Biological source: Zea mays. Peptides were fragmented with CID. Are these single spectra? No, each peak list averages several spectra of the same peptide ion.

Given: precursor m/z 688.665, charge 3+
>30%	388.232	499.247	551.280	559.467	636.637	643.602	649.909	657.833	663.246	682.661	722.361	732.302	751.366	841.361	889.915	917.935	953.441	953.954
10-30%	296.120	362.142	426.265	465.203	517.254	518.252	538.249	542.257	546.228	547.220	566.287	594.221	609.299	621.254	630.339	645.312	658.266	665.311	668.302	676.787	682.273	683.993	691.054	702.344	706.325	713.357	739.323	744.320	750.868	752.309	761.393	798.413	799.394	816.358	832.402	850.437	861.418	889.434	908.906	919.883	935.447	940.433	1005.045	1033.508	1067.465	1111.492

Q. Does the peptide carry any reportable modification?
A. No reportable modification.

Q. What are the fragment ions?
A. 388.232 (y4) | 517.254 (y5 +E) | 630.339 (y6 +L) | 761.393 (y7 +M) | 935.447 (y9 +SS) | 609.299 (y12(2+) +GKP) | 657.833 (y13(2+) +P) | 722.361 (y14(2+) +E) | 750.868 (y15(2+) +G) | 832.402 (y16(2+) +Y) | 889.434 (y18(2+) +GG) | 917.935 (y19(2+) +G) | 953.441 (y20(2+) +A) | 621.254 (b8) | 499.247 (y5-H2O) | 713.357 (y14-H2O(2+)) | 908.906 (y19-H2O(2+)) | 546.228 (b7-H2O) | 732.302 (b9-H2O) | 1111.492 (b13-H2O) | 682.661 (precursor-H2O(3+)) | 751.366 (y15(2+) isotope) | 953.954 (y20(2+) isotope)

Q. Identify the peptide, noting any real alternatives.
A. ASAGGGYGEPGKPSSMLEGVGR
Conf.: confident, 99%

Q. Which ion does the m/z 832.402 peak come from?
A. The peak at m/z 832.402 is y16(2+): the last 16 residues (YGEPGKPSSMLEGVGR), charge 2+.

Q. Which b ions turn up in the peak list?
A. b8.

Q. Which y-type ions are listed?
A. y4, y5, y6, y7, y9, y12, y13, y14, y15, y16, y18, y19 and y20.